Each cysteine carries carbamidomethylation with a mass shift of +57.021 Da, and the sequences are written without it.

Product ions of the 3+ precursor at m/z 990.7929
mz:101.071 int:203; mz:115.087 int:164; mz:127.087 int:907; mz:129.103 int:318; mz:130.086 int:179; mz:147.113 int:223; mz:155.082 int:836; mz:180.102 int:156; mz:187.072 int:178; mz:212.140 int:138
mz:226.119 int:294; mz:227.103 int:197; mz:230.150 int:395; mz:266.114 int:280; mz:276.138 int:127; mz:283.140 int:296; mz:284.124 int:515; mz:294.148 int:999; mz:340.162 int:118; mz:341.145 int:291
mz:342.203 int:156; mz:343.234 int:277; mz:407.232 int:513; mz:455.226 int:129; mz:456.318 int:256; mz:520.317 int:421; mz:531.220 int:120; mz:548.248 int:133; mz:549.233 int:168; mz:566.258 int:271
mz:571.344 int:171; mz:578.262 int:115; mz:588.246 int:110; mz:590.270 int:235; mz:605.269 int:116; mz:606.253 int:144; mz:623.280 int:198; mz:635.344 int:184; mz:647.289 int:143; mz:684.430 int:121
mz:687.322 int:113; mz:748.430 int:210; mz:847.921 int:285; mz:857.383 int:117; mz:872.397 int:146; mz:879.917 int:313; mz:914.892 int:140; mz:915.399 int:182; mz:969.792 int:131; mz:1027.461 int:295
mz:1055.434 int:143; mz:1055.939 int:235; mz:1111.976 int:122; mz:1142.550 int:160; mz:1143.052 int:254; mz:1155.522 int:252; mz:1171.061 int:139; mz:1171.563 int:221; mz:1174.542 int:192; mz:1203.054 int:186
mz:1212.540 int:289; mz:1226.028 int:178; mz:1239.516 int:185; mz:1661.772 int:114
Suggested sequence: GPEGPQGPP[Oxidation]GHQGPP[Oxidation]GPDECEILDIIM[Oxidation]K 65%
Precursor neutral mass: 2969.357 Da
Peak identities:
immonium Q	101.071
a2	127.087
y1-H2O	129.103
y1-NH3	130.086
y1	147.113
b2	155.082
int(EG)	187.072
int(PQ)	226.119
int(PE)	227.103
y2-CH4SO	230.150
b3-H2O	266.114
y2-H2O	276.138
int(GPQ)	283.140
b3	284.124
y2	294.148
int(GPQG)	340.162
b4	341.145
int(ILD)	342.203
y3-CH4SO	343.234
y3	407.232
y4-CH4SO	456.318
y4	520.317
b6-H2O	548.248
b6-NH3	549.233
b6	566.258
y5-CH4SO	571.344
b12++	578.262
int(PP[Oxidation]GHQG)	590.270
b7-H2O	605.269
b7-NH3	606.253
b7	623.280
y5	635.344
y6-CH4SO	684.430
y6	748.430
y15-CH4SO++	847.921
b10-H2O	872.397
y15++	879.917
b11	1027.461
b21++	1055.434
b21++ isotope	1055.939
b22++	1111.976
y21-CH4SO++	1142.550
y21-CH4SO++ isotope	1143.052
b12	1155.522
y22-CH4SO++	1171.061
y22-CH4SO++ isotope	1171.563
y21++	1174.542
y22++	1203.054
b13	1212.540
b24++	1226.028
y14	1661.772

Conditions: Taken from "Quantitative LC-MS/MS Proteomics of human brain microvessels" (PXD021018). Sample organism: Homo sapiens. Sample conditions: material: brain microvessels; extract: tryptic peptides (FASP). Proteolytic enzyme: trypsin. Fragmentation by HCD; spectra measured on Q Exactive HF.